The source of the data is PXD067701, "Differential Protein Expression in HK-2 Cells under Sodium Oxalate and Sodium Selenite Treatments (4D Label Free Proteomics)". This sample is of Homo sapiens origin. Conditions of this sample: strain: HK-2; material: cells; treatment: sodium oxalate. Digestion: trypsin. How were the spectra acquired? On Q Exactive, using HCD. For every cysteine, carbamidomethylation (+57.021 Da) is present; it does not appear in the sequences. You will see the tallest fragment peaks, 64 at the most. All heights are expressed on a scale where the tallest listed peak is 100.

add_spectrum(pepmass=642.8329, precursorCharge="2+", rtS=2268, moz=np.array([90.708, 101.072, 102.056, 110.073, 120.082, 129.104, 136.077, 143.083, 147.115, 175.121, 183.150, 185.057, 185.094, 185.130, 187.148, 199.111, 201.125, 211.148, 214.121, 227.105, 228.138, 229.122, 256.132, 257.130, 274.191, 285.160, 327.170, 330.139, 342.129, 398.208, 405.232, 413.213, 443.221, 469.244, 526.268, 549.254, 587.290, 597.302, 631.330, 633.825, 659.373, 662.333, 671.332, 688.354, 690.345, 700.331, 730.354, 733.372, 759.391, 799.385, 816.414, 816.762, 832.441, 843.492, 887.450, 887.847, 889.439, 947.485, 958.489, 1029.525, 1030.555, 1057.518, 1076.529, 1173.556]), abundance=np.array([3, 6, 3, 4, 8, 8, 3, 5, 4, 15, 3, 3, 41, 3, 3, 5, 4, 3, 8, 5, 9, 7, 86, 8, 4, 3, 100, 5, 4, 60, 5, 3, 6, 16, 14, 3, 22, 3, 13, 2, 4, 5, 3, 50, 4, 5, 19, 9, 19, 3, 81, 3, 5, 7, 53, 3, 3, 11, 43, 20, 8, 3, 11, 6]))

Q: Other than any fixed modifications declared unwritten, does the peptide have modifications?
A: Yes (acetylation on the N-terminus).

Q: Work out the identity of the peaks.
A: 175.121 is y1, 274.191 is y2, 405.232 is y3, 631.330 is y5, 688.354 is y6, 759.391 is y7, 816.414 is y8, 887.450 is y9, 958.489 is y10, 1029.525 is y11, 185.094 is b2, 256.132 is b3, 327.170 is b4, 398.208 is b5, 469.244 is b6, 526.268 is b7, 597.302 is b8, 671.332 is y6-NH3, 799.385 is y8-NH3, 733.372 is b10-H2O, 228.138 is a3, 633.825 is p-H2O 2+, 143.083 is internal-AA, 199.111 is internal-PE-CO, 214.121 is internal-AAA, 227.105 is internal-PE, 285.160 is internal-AAAA, 102.056 is immonium E

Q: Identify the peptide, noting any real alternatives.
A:
  (ac)-AAAAAAGAGPEMVR (99%)

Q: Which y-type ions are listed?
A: y1, y2, y3, y5, y6, y7, y8, y9, y10 and y11.

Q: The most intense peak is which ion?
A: The peak at m/z 327.170 is assigned to b4, which represents the first 4 residues (AAAA), charge 1+.

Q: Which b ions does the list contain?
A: b2, b3, b4, b5, b6, b7 and b8.

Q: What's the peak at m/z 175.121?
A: The peak at m/z 175.121 is the ion y1, which here means the last residue (R), charge 1+.